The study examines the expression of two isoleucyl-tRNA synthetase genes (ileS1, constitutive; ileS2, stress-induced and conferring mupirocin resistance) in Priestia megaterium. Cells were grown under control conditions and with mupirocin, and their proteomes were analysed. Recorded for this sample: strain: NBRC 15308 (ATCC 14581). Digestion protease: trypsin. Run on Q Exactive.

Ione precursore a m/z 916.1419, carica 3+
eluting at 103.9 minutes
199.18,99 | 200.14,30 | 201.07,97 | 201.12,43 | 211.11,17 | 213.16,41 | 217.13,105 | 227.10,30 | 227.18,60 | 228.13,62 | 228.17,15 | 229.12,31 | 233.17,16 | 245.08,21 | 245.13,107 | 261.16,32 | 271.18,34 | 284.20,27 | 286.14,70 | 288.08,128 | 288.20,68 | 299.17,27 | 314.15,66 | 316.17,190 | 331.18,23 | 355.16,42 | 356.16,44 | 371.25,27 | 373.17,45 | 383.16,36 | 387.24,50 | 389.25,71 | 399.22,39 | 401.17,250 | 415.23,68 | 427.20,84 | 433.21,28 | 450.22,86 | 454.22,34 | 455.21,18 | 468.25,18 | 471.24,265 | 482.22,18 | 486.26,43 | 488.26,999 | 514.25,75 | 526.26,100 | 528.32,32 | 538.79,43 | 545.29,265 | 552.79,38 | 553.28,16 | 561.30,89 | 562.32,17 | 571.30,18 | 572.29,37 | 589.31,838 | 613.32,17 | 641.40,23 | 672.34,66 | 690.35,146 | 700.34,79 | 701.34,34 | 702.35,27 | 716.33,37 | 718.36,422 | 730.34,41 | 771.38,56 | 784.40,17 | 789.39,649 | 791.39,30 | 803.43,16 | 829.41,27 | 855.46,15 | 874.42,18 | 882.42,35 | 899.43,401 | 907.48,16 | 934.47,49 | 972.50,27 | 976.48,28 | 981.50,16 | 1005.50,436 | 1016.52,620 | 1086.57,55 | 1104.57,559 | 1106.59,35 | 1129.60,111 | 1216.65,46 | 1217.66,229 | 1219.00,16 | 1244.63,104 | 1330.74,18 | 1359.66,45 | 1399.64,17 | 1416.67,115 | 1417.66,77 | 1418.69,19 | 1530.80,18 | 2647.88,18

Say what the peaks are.
int. LL-28 (199.18), int. VQ-28 (200.14), int. PC (201.07), int. DI-28 (201.12), int. VL (213.16), int. PF-28 (217.13), int. EP (227.10), int. LL (227.18), int. VQ (228.13), int. DI (229.12), int. FI-28 (233.17), int. DE (245.08), int. PF (245.13), int. FI (261.16), y2-17 (271.18), int. AVL (284.20), int. IGD (286.14), int. GDD (288.08), y2 (288.20), int. VQA (299.17), int. PCL (314.15), int. PFA (316.17), b3-18 (371.25), b3 (389.25), int. LLGD (399.22), int. LGDD (401.17), int. PFAV (415.23), int. FIGD (433.21), y8-18^2 (450.22), y4-17 (471.24), y4 (488.26), int. PFAVL (528.32), b10^2 (552.79), b5 (561.30), y5-18 (571.30), y5 (589.31), int. PFAVLL (641.40), b6-18 (672.34), b6 (690.35), y6-18 (700.34), y6-17 (701.34), y6 (718.36), y7-18 (771.38), y7 (789.39), b8 (934.47), b9 (1005.50), y9 (1016.52), b10-18 (1086.57), b10 (1104.57), y10 (1129.60), b11 (1217.66), y11 (1244.63), b12 (1330.74), y12 (1359.66), y13 (1416.67)

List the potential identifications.
* KFIGDEPFAVLLGDDIVQAETPCLR (very high, 99%)